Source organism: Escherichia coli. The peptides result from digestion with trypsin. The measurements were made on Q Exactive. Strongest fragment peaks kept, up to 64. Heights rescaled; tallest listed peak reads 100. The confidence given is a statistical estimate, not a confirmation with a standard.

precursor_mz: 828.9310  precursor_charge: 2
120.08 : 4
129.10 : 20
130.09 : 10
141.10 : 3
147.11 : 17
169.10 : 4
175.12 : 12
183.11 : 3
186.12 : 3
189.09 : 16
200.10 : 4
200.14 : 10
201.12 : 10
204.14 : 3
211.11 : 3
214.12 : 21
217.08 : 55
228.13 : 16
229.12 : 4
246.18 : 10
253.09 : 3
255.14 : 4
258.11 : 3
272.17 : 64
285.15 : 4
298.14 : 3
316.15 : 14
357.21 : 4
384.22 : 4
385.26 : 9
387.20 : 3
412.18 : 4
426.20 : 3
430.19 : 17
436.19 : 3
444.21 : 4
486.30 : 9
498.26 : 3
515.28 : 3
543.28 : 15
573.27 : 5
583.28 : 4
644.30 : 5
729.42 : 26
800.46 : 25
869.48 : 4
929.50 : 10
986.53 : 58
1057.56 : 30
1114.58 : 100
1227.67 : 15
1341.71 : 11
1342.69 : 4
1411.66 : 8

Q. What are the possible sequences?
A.
  SEVNLGAGEAGSVTIPR	firm

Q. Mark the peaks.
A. y12+ 1114.58, y2+ 272.17, y10+ 986.53, b2+ 217.08, y11+ 1057.56, y7+ 729.42, y8+ 800.46, int(VN) 214.12, b4+ 430.19, int(NL) 228.13, a2+ 189.09, y13+ 1227.67, b5+ 543.28, b3+ 316.15, y1+ 175.12, y14+ 1341.71, int(NL-CO) 200.14, int(VT) 201.12, y9+ 929.50, y3+ 385.26, y4+ 486.30, y2-NH3+ 255.14, b6-NH3+ 583.28, b4-H2O+ 412.18, int(EV) 229.12, int(VT-H2O) 183.11, a5+ 515.28, b3-H2O+ 298.14, int(VN-CO) 186.12, int(EV-H2O) 211.11, int(AGE) 258.11

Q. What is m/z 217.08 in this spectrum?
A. At m/z 217.08: b2+, corresponding to the first 2 residues (SE), charge 1+.

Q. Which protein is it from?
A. D-alanyl-D-alanine carboxypeptidase DacC (dacC, P08506), residues 308 to 324.

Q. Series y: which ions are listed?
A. y1, y2, y3, y4, y7, y8, y9, y10, y11, y12, y13 and y14.